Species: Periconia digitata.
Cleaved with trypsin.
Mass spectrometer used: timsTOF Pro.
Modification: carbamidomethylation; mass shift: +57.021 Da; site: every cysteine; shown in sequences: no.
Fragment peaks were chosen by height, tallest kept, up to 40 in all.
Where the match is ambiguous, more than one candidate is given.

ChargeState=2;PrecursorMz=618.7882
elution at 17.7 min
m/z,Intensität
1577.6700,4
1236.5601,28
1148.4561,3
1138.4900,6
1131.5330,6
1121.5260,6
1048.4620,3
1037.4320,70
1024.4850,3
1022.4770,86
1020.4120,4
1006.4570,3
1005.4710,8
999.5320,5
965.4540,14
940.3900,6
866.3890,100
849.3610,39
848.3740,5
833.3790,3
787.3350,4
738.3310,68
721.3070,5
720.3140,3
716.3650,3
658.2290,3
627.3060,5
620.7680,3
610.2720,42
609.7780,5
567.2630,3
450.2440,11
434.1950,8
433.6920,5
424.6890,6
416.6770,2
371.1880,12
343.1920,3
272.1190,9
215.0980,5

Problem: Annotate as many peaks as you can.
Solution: b2 (215.0980) | b3 (272.1190) | b4 (371.1880) | y3 (450.2440) | prec-H2O^2 (609.7780) | y4 (610.2720) | b6 (627.3060) | y5-NH3 (721.3070) | y5 (738.3310) | b7 (787.3350) | y6-NH3 (849.3610) | y6 (866.3890) | y7 (965.4540) | y8 (1022.4770)

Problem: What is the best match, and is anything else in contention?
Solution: DVGVQQCFQR - 99%

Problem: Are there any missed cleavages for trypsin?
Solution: No.

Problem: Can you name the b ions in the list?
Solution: b2, b3, b4, b6 and b7.